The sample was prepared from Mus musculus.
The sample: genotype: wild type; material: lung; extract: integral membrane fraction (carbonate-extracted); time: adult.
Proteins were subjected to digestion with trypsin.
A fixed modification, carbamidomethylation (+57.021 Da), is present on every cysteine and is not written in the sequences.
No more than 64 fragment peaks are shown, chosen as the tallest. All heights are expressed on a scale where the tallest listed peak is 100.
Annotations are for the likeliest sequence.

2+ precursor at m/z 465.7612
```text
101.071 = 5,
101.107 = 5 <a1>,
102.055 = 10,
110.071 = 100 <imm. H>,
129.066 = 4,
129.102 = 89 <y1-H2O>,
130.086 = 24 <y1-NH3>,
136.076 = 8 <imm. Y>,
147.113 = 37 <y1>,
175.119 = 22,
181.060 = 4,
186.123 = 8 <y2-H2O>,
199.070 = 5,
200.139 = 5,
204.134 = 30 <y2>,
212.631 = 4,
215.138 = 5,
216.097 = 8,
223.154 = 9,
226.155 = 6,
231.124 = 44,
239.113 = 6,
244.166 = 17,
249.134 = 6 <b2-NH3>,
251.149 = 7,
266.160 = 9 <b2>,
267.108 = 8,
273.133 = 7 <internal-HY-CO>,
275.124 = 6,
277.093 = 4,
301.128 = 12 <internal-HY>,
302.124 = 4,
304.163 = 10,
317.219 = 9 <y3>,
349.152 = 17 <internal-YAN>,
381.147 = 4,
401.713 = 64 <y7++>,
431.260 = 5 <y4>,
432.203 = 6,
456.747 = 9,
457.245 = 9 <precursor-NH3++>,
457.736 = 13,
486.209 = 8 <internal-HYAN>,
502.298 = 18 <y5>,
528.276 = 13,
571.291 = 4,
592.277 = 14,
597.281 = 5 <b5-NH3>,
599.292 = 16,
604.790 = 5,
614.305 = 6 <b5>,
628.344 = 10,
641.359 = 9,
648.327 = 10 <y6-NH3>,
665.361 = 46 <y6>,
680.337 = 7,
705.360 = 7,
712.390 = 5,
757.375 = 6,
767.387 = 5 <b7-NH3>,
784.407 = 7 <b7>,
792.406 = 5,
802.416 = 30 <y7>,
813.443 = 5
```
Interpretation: KHYANIGK
Est. probability: 99%
Theoretical neutral mass: 929.5083 Da
Matched intensity: 63%
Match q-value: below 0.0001
From protein: Regulator of microtubule dynamics protein 2 (Rmdn2, Q8BSE0)
Position in protein: 238-245
Order taken from the database: none